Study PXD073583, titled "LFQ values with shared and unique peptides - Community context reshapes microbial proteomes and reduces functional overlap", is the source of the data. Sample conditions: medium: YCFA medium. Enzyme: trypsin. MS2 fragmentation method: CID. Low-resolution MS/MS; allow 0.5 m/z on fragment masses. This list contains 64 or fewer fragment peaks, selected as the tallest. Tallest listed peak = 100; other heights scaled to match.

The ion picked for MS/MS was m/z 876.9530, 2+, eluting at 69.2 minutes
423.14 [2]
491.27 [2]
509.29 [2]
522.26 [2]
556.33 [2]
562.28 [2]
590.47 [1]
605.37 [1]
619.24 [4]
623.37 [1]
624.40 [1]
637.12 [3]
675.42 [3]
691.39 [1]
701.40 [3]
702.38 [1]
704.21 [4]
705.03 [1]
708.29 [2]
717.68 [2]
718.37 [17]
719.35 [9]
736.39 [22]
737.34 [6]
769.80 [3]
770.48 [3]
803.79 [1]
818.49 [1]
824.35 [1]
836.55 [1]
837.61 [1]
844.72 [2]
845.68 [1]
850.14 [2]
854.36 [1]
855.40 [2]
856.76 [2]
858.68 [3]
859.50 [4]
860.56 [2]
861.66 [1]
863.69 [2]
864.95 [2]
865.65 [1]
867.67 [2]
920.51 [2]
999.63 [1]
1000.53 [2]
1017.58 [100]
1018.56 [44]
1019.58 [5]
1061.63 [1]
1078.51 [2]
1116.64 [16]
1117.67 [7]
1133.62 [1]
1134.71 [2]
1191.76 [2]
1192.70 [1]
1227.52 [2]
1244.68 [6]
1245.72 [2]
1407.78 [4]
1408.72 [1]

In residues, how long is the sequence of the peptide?
The peptide has 16 residues.

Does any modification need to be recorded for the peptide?
The answer is no.

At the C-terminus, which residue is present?
Lysine (K).

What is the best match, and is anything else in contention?
TLMYQVPGGMLSNLTK
Confidence: 99%

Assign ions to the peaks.
619.24 b5-18, 675.42 y6, 718.37 b6-18, 736.39 b6, 737.34 b6+i, 920.51 y9, 1000.53 y10-17, 1017.58 y10, 1018.56 y10+i, 1116.64 y11, 1117.67 y11+i, 1191.76 b11, 1192.70 b11+i, 1244.68 y12, 1245.72 y12+i, 1407.78 y13, 1408.72 y13+i

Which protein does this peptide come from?
Oxaloacetate decarboxylase, alpha subunit (SAMN02745229_02299, A0A1M5ZJA4, Butyrivibrio fibrisolvens), residues 299 to 314.

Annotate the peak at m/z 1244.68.
At m/z 1244.68 the ion is y12, which denotes the last 12 residues (QVPGGMLSNLTK), charge 1+.

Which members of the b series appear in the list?
b6 and b11.

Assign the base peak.
The peak at m/z 1017.58 belongs to y10, i.e. the last 10 residues (PGGMLSNLTK), charge 1+.